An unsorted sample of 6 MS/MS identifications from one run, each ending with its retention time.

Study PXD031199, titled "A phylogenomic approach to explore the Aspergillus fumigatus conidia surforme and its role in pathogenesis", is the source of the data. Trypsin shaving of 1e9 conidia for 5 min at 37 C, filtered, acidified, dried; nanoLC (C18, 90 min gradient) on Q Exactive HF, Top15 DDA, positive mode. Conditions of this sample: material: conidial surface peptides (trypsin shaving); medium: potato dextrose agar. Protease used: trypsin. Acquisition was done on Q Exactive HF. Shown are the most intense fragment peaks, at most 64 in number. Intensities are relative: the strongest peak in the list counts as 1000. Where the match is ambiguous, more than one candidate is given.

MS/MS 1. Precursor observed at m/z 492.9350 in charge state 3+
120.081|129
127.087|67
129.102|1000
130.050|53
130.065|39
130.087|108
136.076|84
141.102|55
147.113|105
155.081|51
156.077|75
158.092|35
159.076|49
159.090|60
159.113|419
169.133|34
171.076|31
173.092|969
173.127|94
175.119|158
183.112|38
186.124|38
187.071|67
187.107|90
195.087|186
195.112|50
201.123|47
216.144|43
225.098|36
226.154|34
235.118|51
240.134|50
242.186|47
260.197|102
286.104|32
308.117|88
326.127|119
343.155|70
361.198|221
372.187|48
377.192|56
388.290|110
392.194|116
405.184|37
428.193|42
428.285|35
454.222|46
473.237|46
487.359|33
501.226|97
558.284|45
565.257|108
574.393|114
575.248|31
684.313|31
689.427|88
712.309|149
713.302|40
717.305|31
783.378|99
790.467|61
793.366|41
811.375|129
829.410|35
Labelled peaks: y1-H2O = 129.10 | y1-NH3 = 130.09 | y1 = 147.11 | a2 = 159.11 | b2 = 187.11 | y2-H2O = 242.19 | y2 = 260.20 | y3 = 388.29 | y4 = 487.36 | b6 = 558.28 | y5 = 574.39 | y6 = 689.43 | y7 = 790.47
Peptide candidates:
1) SVKGEGETDSVKLK [secure]
RT (min): 25.9

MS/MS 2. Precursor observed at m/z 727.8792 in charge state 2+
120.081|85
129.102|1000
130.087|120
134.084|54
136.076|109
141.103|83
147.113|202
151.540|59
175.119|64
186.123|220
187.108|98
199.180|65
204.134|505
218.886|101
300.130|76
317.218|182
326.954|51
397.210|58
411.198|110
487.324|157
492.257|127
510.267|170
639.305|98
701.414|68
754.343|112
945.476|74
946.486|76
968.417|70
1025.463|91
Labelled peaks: y1-H2O = 129.10 | y1-NH3 = 130.09 | y1 = 147.11 | y2-H2O = 186.12 | y2-NH3 = 187.11 | y2 = 204.13 | y3 = 317.22 | b5 = 411.20 | y5 = 487.32 | b6-H2O = 492.26 | b6 = 510.27 | b7 = 639.31 | y7 = 701.41 | b8 = 754.34 | y9 = 945.48 | y9 isotope = 946.49 | b10 = 968.42 | b11 = 1025.46
Peptide candidates:
1) [Gln->pyro-Glu]-QGGGKVEDVDGLIGK [secure]
RT (min): 46.0

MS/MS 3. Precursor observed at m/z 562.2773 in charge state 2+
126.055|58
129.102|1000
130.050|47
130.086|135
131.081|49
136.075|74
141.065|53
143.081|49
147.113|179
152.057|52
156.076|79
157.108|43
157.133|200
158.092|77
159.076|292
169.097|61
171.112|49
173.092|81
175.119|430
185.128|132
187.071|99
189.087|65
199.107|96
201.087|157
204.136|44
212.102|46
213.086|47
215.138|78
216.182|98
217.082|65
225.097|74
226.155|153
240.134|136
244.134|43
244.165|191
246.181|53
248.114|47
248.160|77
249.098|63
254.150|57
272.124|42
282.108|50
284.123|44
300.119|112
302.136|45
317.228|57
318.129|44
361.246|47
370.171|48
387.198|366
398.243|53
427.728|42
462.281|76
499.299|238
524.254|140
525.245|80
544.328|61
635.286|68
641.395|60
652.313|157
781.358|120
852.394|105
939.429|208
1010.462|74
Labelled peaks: y1-H2O = 157.11 | a2 = 157.13 | y1-NH3 = 158.09 | y1 = 175.12 | b2 = 185.13 | a3 = 244.17 | b3-H2O = 254.15 | y3-NH3 = 370.17 | y3 = 387.20 | y4 = 524.25 | y5-NH3 = 635.29 | y5 = 652.31 | y6 = 781.36 | y7 = 852.39 | y8 = 939.43 | y9 = 1010.46
Peptide candidates:
1) LASAEQHPDR [secure]
RT (min): 21.6

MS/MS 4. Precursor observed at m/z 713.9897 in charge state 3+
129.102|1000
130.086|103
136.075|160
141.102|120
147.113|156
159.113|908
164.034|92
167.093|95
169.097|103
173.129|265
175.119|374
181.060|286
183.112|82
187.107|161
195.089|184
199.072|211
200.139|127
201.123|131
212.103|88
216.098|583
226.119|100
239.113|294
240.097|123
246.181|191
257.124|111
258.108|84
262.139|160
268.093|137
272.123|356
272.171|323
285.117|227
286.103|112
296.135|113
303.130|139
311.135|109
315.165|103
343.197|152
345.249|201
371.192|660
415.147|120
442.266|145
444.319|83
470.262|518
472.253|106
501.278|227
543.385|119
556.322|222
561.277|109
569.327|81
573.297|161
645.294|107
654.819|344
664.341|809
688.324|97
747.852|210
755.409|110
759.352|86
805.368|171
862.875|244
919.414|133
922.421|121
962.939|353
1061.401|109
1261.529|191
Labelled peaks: imm. Y = 136.08 | y1 = 175.12 | b2-NH3 = 199.07 | b2 = 216.10 | b3-H2O = 285.12 | b3-NH3 = 286.10 | b3 = 303.13 | y4 = 501.28 | y11^2 = 654.82 | y5 = 664.34 | y13^2 = 747.85 | y14^2 = 805.37 | y15^2 = 862.88 | y16^2 = 919.41 | y17^2 = 962.94
Peptide candidates:
1) SQSIDDADSATRNDYPQTR [secure]
RT (min): 28.4

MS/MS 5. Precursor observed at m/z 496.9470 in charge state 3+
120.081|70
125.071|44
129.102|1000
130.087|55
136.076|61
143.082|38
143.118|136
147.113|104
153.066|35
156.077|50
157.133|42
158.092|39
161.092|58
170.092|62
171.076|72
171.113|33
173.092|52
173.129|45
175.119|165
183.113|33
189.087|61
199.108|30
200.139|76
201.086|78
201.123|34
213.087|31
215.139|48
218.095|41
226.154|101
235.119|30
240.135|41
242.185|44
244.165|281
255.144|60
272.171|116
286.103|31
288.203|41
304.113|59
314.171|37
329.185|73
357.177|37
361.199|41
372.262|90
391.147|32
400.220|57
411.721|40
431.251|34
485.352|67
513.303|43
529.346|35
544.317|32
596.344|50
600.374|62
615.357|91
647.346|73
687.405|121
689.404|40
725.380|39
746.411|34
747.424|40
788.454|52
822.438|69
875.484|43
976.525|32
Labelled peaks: y1-H2O = 129.10 | y1-NH3 = 130.09 | y1 = 147.11 | b2-NH3 = 183.11 | b2 = 200.14 | y2-H2O = 226.15 | y2 = 244.17 | int TSD-H2O = 286.10 | int TSD = 304.11 | int EAI = 314.17 | b3 = 329.19 | y3 = 372.26 | int STSD = 391.15 | b4 = 400.22 | y4 = 485.35 | b5 = 513.30 | b6-H2O = 596.34 | y5 = 600.37 | y6 = 687.41 | y7 = 788.45 | y8 = 875.48 | y9 = 976.53
Peptide candidates:
1) AKEAITSTSDIKPK [secure]
RT (min): 26.4

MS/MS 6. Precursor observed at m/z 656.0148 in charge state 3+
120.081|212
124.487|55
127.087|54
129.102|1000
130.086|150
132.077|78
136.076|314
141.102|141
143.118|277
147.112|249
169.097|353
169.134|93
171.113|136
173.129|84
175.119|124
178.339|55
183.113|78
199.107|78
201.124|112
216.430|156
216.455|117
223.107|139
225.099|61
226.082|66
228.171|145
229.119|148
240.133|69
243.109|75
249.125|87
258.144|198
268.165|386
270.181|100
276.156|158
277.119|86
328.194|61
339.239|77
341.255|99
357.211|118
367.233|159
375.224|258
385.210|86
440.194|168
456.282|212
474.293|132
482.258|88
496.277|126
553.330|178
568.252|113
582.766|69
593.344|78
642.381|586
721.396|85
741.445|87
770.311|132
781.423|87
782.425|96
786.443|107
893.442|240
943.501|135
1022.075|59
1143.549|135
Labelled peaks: y1-H2O = 129.10 | y1-NH3 = 130.09 | y1 = 147.11 | b2 = 228.17 | y2-H2O = 258.14 | b5-H2O^2 = 268.17 | int AVV = 270.18 | y2 = 276.16 | b3 = 341.26 | y3-H2O = 357.21 | int VPAV = 367.23 | y3 = 375.22 | int PPMN = 440.19 | b4 = 456.28 | y4 = 474.29 | int PAVVE = 496.28 | b5 = 553.33 | int PPMNQ = 568.25 | y6 = 642.38 | y7 = 741.45 | b7 = 781.42 | y9 = 943.50
Peptide candidates:
1) VKIDPPMNQSDVPAVVEK [secure]
RT (min): 46.1